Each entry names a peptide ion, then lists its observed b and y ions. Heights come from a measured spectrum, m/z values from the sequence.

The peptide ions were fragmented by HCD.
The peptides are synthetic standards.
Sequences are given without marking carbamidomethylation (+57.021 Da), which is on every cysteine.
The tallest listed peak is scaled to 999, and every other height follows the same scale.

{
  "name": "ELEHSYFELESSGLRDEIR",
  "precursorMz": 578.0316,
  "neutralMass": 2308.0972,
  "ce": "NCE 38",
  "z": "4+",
  "ions": [[175.119, 460, "y1"], [243.134, 140, "b2"], [288.203, 769, "y2"], [344.690, 30, "y5^2"], [417.246, 250, "y3"], [429.743, 130, "y7^2"], [473.259, 160, "y8^2"], [509.235, 80, "b4"], [516.775, 909, "y9^2"], [532.273, 120, "y4"], [581.297, 999, "y10^2"], [596.267, 140, "b5"], [637.839, 709, "y11^2"], [702.360, 380, "y12^2"], [727.359, 60, "y18^3"], [759.331, 120, "b6"], [775.894, 70, "y13^2"], [900.942, 40, "y15^2"], [906.399, 100, "b7"], [969.471, 50, "y16^2"], [1035.442, 110, "b8"]]
}

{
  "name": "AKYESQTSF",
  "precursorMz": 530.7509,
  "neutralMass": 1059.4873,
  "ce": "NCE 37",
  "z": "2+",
  "ions": [[166.086, 999, "y1"], [200.139, 220, "b2"], [253.118, 480, "y2"], [290.142, 20, "b5^2"], [354.166, 50, "y3"], [363.203, 100, "b3"], [404.695, 10, "b7^2"], [492.245, 120, "b4"], [579.277, 80, "b5"], [707.336, 70, "b6"], [808.384, 50, "b7"], [895.416, 20, "b8"]]
}

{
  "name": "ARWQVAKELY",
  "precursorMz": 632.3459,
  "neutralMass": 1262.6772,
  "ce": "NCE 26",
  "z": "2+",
  "ions": [[182.081, 110, "y1"], [228.146, 40, "b2"], [295.165, 170, "y2"], [414.225, 20, "b3"], [420.746, 40, "b7^2"], [424.208, 40, "y3"], [485.267, 739, "b8^2"], [541.809, 999, "b9^2"], [552.303, 80, "y4"], [623.340, 200, "y5"], [641.352, 280, "b5"], [712.389, 440, "b6"], [722.408, 20, "y6"], [840.484, 350, "b7"], [969.526, 230, "b8"], [1036.546, 20, "y8"], [1082.611, 20, "b9"]]
}

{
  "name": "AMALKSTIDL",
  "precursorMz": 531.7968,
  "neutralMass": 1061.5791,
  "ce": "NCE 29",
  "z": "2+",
  "ions": [[132.102, 529, "y1"], [203.085, 739, "b2"], [247.129, 919, "y2"], [274.122, 420, "b3"], [360.213, 40, "y3"], [387.206, 140, "b4"], [395.239, 10, "y7^2"], [466.250, 30, "b9^2"], [496.278, 20, "y9^2"], [515.301, 60, "b5"], [548.293, 30, "y5"], [602.333, 70, "b6"], [676.388, 330, "y6"], [703.381, 150, "b7"], [789.472, 320, "y7"], [816.465, 220, "b8"], [860.509, 999, "y8"], [931.492, 360, "b9"], [991.549, 30, "y9"]]
}

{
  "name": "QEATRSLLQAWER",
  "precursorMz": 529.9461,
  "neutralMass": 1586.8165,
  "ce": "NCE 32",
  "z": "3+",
  "ions": [[175.119, 360, "y1"], [245.624, 30, "y3^2"], [258.108, 40, "b2"], [281.143, 20, "y4^2"], [304.162, 120, "y2"], [329.146, 30, "b3"], [401.714, 20, "y6^2"], [490.241, 410, "y3"], [514.280, 20, "b9^2"], [561.278, 889, "y4"], [579.823, 50, "y9^2"], [630.346, 200, "y10^2"], [665.865, 999, "y11^2"], [689.337, 649, "y5"], [707.360, 40, "b12^2"], [730.386, 360, "y12^2"], [786.410, 120, "b7"], [802.421, 200, "y6"], [899.495, 50, "b8"], [1002.537, 30, "y8"]]
}

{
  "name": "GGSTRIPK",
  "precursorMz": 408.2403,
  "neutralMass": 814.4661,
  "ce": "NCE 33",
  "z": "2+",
  "ions": [[115.050, 140, "b2"], [147.113, 390, "y1"], [230.119, 60, "b5^2"], [244.166, 579, "y2"], [351.219, 170, "y6^2"], [379.730, 180, "y7^2"], [459.231, 999, "b5"], [513.351, 100, "y4"], [572.315, 450, "b6"], [614.398, 280, "y5"], [701.430, 210, "y6"]]
}

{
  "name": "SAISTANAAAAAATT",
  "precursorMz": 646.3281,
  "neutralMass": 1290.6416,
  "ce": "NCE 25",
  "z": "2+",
  "ions": [[120.066, 190, "y1"], [159.076, 290, "b2"], [221.113, 999, "y2"], [272.160, 639, "b3"], [292.150, 100, "y3"], [359.193, 240, "b4"], [363.187, 50, "y4"], [434.225, 100, "y5"], [460.240, 50, "b5"], [505.262, 100, "y6"], [531.277, 160, "b6"], [576.299, 70, "y7"], [645.320, 50, "b7"], [647.336, 50, "y8"], [716.357, 170, "b8"], [761.379, 40, "y9"], [787.394, 110, "b9"], [832.416, 30, "y10"], [858.432, 150, "b10"], [929.469, 180, "b11"], [933.464, 40, "y11"], [1000.506, 190, "b12"], [1020.496, 50, "y12"], [1071.543, 150, "b13"], [1172.591, 30, "b14"]]
}

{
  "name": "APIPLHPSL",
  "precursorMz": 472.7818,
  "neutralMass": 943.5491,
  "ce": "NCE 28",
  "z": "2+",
  "ions": [[110.071, 80, "immonium H"], [132.102, 10, "y1"], [169.097, 529, "b2"], [219.134, 20, "y2"], [282.181, 140, "b3"], [316.187, 170, "y3"], [332.195, 80, "y6^2"], [388.737, 30, "y7^2"], [407.235, 10, "b8^2"], [437.263, 180, "y8^2"], [453.246, 100, "y4"], [566.330, 20, "y5"], [629.377, 50, "b6"], [663.382, 999, "y6"], [776.466, 190, "y7"], [873.519, 30, "y8"]]
}

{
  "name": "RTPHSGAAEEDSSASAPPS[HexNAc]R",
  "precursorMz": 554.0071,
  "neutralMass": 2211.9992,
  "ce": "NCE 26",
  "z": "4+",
  "ions": [[354.183, 300, "b7^2"], [454.223, 639, "b9^2"], [518.744, 849, "b10^2"], [576.257, 629, "b11^2"], [619.773, 769, "b12^2"], [620.273, 529, "y17^3"], [663.289, 739, "b13^2"], [698.808, 899, "b14^2"], [742.324, 839, "b15^2"], [777.843, 999, "b16^2"]]
}

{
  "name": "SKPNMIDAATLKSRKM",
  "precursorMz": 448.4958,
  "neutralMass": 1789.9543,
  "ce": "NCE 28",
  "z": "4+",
  "ions": [[150.058, 20, "y1"], [214.119, 20, "b4^2"], [216.134, 30, "b2"], [279.639, 20, "b5^2"], [374.210, 10, "y10^3"], [411.904, 20, "y11^3"], [427.230, 70, "b4"], [432.260, 70, "y7^2"], [467.779, 80, "y8^2"], [503.297, 160, "y9^2"], [521.286, 50, "y4"], [525.950, 40, "y14^3"], [558.270, 250, "b5"], [560.811, 999, "y10^2"], [617.353, 190, "y11^2"], [649.381, 60, "y5"], [682.873, 20, "y12^2"], [762.465, 30, "y6"], [863.513, 30, "y7"]]
}

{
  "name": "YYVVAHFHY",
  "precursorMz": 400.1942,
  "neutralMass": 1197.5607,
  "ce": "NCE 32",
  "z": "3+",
  "ions": [[182.081, 769, "y1"], [302.137, 340, "y4^2"], [319.140, 999, "y2"], [327.134, 110, "b2"], [337.656, 290, "y5^2"], [387.190, 370, "y6^2"], [436.724, 210, "y7^2"], [466.208, 589, "y3"], [603.267, 340, "y4"], [674.305, 819, "y5"], [773.373, 819, "y6"], [872.441, 120, "y7"]]
}